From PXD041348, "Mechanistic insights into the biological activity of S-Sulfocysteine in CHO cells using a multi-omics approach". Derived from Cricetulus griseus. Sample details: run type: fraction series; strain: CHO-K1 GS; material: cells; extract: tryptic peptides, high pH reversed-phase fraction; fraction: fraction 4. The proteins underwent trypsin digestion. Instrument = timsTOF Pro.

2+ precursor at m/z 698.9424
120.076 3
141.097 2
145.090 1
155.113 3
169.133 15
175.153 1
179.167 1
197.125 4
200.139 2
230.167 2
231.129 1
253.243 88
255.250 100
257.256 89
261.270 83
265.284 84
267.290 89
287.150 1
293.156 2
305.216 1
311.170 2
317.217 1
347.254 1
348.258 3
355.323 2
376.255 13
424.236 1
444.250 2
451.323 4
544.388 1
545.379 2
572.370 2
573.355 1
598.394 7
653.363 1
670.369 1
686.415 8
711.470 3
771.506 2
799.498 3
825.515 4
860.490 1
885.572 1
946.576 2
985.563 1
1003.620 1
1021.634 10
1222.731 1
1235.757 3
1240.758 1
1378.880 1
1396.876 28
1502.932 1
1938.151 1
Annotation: 305.216 [tag ion], 348.258 [a1], 376.255 [b1], 451.323 [y1], 544.388 [a3], 572.370 [b3], 598.394 [y2], 686.415 [b4], 711.470 [y3], 771.506 [a5], 799.498 [b5], 825.515 [y4], 946.576 [b6], 1021.634 [y6], 1396.876 [precursor]
Proposed peptides:
1. [TMTpro]-APVNIFK[TMTpro] 65%
2. other 35%
Precursor neutral mass: 1395.870 Da